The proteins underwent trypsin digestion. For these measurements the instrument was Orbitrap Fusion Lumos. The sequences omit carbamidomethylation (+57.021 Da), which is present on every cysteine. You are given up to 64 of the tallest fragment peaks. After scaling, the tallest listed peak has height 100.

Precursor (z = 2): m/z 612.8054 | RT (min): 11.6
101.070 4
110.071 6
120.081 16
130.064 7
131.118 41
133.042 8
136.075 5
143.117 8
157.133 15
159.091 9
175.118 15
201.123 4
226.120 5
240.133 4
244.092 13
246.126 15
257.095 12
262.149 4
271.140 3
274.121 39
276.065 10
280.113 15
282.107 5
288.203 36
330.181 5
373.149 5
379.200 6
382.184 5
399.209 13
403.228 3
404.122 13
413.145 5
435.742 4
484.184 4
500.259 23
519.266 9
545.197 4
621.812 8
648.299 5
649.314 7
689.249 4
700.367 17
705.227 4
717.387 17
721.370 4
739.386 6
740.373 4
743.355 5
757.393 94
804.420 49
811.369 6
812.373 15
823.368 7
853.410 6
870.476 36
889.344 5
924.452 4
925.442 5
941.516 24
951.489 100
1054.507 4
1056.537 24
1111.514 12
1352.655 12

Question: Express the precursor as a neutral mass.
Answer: The neutral mass is 1223.596 Da, from (m/z − 1.00728) × 2.

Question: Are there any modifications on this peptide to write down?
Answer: None to report.

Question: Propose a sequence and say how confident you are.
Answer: LCFSSNLDLR (confidence 0.99)

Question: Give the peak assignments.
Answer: y8 at 951.489; y7 at 804.420; b2 at 274.121; y2 at 288.203; y6-NH3 at 700.367; y6 at 717.387; immonium F at 120.081; y1 at 175.118; a2 at 246.126; y9 at 1111.514; immonium C(cam) at 133.042; y3 at 403.228

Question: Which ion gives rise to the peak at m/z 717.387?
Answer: m/z 717.387, ion y6, the last 6 residues (SNLDLR), charge 1+.

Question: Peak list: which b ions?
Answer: b2.

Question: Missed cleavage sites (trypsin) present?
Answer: Missed sites: 0.